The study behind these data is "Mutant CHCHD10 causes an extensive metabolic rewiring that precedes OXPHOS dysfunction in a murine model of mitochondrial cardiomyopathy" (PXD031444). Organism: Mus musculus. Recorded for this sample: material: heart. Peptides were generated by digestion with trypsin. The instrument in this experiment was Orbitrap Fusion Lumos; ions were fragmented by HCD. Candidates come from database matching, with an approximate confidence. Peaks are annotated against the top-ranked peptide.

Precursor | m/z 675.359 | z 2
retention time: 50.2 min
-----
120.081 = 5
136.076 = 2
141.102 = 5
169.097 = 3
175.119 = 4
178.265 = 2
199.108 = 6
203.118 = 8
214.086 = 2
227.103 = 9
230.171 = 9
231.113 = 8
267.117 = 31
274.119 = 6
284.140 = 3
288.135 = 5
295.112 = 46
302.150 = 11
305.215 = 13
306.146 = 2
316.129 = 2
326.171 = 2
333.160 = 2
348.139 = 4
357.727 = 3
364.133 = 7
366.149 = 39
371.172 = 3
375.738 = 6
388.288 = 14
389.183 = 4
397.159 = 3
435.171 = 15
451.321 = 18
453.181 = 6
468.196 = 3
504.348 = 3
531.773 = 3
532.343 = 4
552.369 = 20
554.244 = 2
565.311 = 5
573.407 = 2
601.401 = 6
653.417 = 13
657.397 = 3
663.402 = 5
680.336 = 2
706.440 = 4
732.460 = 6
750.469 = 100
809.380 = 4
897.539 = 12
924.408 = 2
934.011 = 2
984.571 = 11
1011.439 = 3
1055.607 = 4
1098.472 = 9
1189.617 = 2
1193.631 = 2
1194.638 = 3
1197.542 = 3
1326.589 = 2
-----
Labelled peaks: 451.321 [y1 +K(+304.21)]; 552.369 [y2 +T]; 653.417 [y3 +T]; 750.469 [y4 +P]; 375.738 [y4²⁺]; 897.539 [y5 +F]; 984.571 [y6 +S]; 1055.607 [y7 +A]; 295.112 [b2 +M(+15.99)F]; 366.149 [b3 +A]; 453.181 [b4 +S]; 732.460 [y4-H2O]; 231.113 [b2-CH4SO]; 302.150 [b3-CH4SO]; 348.139 [b3-H2O]; 389.183 [b4-CH4SO]; 435.171 [b4-H2O]; 267.117 [a2]; 199.108 [internal-PT]; 288.135 [internal-FAS-H2O]; 306.146 [internal-FAS]; 120.081 [immonium F]; 305.215 [intact tag]
Leading candidate: M(+15.99)FASFPTTK(+304.21)
Assignment confidence: very strong, 99%
Molecular formula: C56[13C]7H97N11[15N]2O17S; Monoisotopic mass: 1348.7022 Da; Bond coverage: 7 of 8